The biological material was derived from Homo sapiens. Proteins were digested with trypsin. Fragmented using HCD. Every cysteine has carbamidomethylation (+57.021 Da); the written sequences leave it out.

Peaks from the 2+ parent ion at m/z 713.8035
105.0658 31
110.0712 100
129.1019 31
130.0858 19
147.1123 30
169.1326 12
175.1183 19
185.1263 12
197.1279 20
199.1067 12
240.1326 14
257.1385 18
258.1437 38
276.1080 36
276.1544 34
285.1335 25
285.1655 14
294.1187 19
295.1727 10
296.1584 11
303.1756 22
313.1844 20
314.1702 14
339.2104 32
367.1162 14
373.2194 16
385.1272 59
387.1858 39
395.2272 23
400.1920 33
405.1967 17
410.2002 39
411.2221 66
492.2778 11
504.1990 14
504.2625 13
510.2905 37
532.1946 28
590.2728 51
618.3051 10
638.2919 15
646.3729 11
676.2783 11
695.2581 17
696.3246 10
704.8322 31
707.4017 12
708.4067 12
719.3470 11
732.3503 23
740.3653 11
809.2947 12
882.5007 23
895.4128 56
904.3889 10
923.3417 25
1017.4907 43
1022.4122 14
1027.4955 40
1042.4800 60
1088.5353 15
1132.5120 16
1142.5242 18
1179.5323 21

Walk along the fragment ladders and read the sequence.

The 2+ precursor at m/z 713.8035 corresponds to a neutral mass of 1425.592 Da.

The y ladder begins at 19.018 (water plus a proton) and is read from the C-terminus:
y1 147.1123: +128.0945 = K
y2 276.1544: +129.0421 = E
y3 405.1967: +129.0423 = E
y4 504.2625: +99.0658 = V
y5 618.3051: +114.0426 = N
y6 732.3503: +114.0452 = N
y7 895.4128: +163.0625 = Y
y8 1042.4800: +147.0672 = F
y9 1179.5323: +137.0523 = H
Last y ion to MH+: 247.07 = a gap (could be C(+57.02) + S, in either order)

b ladder, read from the N-terminal end, beginning with a proton (1.007):
b(n) 385.1272: +384.1199 = a gap that this step does not resolve
b(n) 532.1946: +147.0674 = F
b(n) 695.2581: +163.0635 = Y
b(n) 809.2947: +114.0366 = N
b(n) 923.3417: +114.0470 = N
b(n) 1022.4122: +99.0705 = V
Subtracting water and the last b ion from MH+: 386.18 = a gap that this step does not resolve

So far the sequence reads <247.07>HFYNNVEEK, with masses in place of the unread parts.

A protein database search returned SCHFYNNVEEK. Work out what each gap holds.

247.07 Da is SC(+57.02), whose residues add up to 247.063.
Calculated mass 1425.598 Da; observed 1425.592 Da.

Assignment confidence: high
Annotation:
* 110.0712 = immonium H
* 129.1019 = y1-H2O
* 130.0858 = y1-NH3
* 147.1123 = y1
* 257.1385 = internal HF-CO
* 258.1437 = y2-H2O
* 276.1544 = y2
* 285.1335 = internal HF
* 367.1162 = b3-H2O
* 385.1272 = b3
* 387.1858 = y3-H2O
* 405.1967 = y3
* 504.1990 = a4
* 504.2625 = y4
* 532.1946 = b4
* 590.2728 = y9++
* 618.3051 = y5
* 695.2581 = b5
* 732.3503 = y6
* 809.2947 = b6
* 895.4128 = y7
* 923.3417 = b7
* 1022.4122 = b8
* 1042.4800 = y8
* 1179.5323 = y9